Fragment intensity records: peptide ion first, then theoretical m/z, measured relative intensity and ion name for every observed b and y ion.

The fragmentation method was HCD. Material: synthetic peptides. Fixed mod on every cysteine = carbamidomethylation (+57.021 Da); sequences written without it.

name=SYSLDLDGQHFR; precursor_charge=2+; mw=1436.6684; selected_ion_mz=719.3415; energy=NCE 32
         mz  Relative %  Annotation
    175.119          19          y1
    251.103          57          b2
    322.187          18          y2
    338.135          39          b3
    380.180           3      y6(2+)
    436.722          10      y7(2+)
    451.219           2          b4
    459.246          20          y3
    494.236          12      y8(2+)
    550.778          10      y9(2+)
    566.246           8          b5
    587.305           6          y4
    594.294          24     y10(2+)
    644.326          83          y5
    675.826           5     y11(2+)
    679.330           2          b6
    759.353          67          y6
    794.357           1          b7
    872.437          58          y7
    987.464         100          y8
   1100.548          29          y9
   1116.496           2         b10
   1187.580          65         y10
//

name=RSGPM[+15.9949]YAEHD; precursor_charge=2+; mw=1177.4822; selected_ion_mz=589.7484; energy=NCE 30
         mz  Relative %  Annotation
    244.140           3          b2
    271.104         100          y2
    354.660           3      b6(2+)
    390.179           3      b7(2+)
    400.146          14          y3
    471.183           6          y4
    523.230          66      b9(2+)
    545.250          11          b5
    708.313          11          b6
    779.350          23          b7
    908.393         100          b8
//

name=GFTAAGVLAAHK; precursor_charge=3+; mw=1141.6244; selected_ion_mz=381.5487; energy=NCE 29
         mz  Relative %  Annotation
    147.113          11          y1
    178.108          17      y3(2+)
    205.097          28          b2
    213.627           6      y4(2+)
    270.169          14      y5(2+)
    284.172          48          y2
    306.145           6          b3
    319.703           5      y6(2+)
    348.214          12      y7(2+)
    355.209          40          y3
    383.732          27      y8(2+)
    419.251          15      y9(2+)
    426.246         100          y4
    469.775           8     y10(2+)
    505.241           2          b6
    539.330          84          y5
    638.398          15          y6
    695.420          60          y7
    766.457          76          y8
    837.494           7          y9
//

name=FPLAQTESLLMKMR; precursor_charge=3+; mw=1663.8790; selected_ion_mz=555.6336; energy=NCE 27
         mz  Relative %  Annotation
    175.119           4          y1
    245.128          24          b2
    283.151           8      y4(2+)
    306.159           6          y2
    339.693          10      y5(2+)
    358.213           8          b3
    396.235           4      y6(2+)
    429.250           4          b4
    434.254          14          y3
    439.751          10      y7(2+)
    504.272           4      y8(2+)
    554.796          16      y9(2+)
    565.295          35          y4
    618.826          22     y10(2+)
    654.344          86     y11(2+)
    678.379          20          y5
    710.886         100     y12(2+)
    759.413          47     y13(2+)
    787.398           4          b7
    791.463           6          y6
    874.430           8          b8
    878.495          12          y7
    987.515           6          b9
   1007.538           6          y8
   1108.585           8          y9
//

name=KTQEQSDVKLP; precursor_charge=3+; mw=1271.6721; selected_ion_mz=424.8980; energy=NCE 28
         mz  Relative %  Annotation
    116.071         100          y1
    179.608           2      b3(2+)
    228.663           5      y4(2+)
    229.155          18          y2
    230.150          17          b2
    244.129          11      b4(2+)
    286.176           3      y5(2+)
    308.158           5      b5(2+)
    329.692           3      y6(2+)
    351.674           3      b6(2+)
    357.250          27          y3
    358.208          23          b3
    393.721           2      y7(2+)
    487.251          36          b4
    571.345          18          y5
    579.312          17     b10(2+)
    615.310          12          b5
    658.377          14          y6
    817.369           6          b7
    916.437           8          b8
   1044.532           2          b9
//

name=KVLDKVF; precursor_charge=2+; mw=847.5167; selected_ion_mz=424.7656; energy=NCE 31
         mz  Relative %  Annotation
    166.086          58          y1
    228.171          14          b2
    265.155          12          y2
    341.255           6          b3
    393.250          16          y3
    456.282         100          b4
    508.277          12          y4
    584.377          30          b5
    621.361          20          y5
    683.445          12          b6
    720.429          12          y6
//

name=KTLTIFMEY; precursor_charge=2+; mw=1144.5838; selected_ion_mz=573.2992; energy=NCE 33
         mz  Relative %  Annotation
    182.081         100          y1
    230.150           3          b2
    311.124          15          y2
    343.234           7          b3
    352.721           1      b6(2+)
    442.164           6          y3
    444.282           7          b4
    557.366          32          b5
    589.233           2          y4
    704.434          48          b6
    835.475          34          b7
    964.517          21          b8
//